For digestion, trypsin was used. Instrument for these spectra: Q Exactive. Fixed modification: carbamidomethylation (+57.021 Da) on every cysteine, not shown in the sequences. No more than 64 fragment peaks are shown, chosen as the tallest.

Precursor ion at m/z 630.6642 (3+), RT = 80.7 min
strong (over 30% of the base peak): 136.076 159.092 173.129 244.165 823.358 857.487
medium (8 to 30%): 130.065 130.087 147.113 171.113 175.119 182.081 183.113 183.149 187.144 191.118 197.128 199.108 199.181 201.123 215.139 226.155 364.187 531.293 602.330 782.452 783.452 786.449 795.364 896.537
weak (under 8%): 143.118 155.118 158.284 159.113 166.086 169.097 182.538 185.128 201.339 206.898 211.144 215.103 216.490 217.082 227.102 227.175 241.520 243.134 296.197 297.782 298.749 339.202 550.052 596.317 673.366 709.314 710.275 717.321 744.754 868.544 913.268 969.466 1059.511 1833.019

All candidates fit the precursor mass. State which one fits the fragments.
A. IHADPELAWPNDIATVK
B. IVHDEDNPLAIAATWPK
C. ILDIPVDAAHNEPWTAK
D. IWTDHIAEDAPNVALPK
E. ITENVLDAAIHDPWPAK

Answer B: IVHDEDNPLAIAATWPK. Matched b and y ions: 2 for A, 9 for B, 3 for C, 2 for D and 2 for E.

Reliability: 0.99
Assignments: 147.113 y1 | 244.165 y2 | 531.293 y4 | 602.330 y5 | 673.366 y6 | 786.449 y7 | 857.487 y8 | 709.314 b6 | 823.358 b7 | 130.087 y1-NH3 | 226.155 y2-H2O | 795.364 a7 | 159.092 imm. W